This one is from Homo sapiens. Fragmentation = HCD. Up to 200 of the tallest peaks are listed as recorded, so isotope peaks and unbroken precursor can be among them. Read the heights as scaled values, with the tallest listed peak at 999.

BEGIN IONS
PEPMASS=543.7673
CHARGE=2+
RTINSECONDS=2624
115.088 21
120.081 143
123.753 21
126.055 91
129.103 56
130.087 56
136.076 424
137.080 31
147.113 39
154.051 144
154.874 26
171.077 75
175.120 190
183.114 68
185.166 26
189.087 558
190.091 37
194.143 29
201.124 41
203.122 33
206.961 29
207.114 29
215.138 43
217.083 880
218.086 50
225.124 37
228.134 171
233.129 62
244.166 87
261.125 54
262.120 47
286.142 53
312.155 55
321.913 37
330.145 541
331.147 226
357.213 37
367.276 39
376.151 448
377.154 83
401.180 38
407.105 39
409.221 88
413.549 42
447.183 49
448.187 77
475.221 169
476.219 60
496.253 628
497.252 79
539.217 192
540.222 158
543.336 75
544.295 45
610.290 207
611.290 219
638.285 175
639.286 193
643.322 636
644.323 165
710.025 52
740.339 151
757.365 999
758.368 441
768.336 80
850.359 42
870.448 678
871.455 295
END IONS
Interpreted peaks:
* 175.120 = y1 +R
* 409.221 = y3 +FS
* 496.253 = y4 +S
* 643.322 = y5 +F
* 757.365 = y6 +N
* 870.448 = y7 +I
* 217.083 = b2 +SE
* 740.339 = y6-NH3
* 312.155 = b3-H2O
* 189.087 = a2
* 228.134 = int(IN)
* 262.120 = int(NF)
* 120.081 = imm. F
* 190.091 = a2 isotope
* 218.086 = b2 isotope
* 497.252 = y4 isotope
* 644.323 = y5 isotope
* 758.368 = y6 isotope
* 871.455 = y7 isotope
Peptide: SEINFSFSR [near certain]
Precursor error: +5.4 ppm
Bond coverage: 6 of 8
Source protein: Protein phosphatase Mn(2+)-dependent 1K (PPM1K, Q8N3J5)
Precursor neutral mass: 1085.520 Da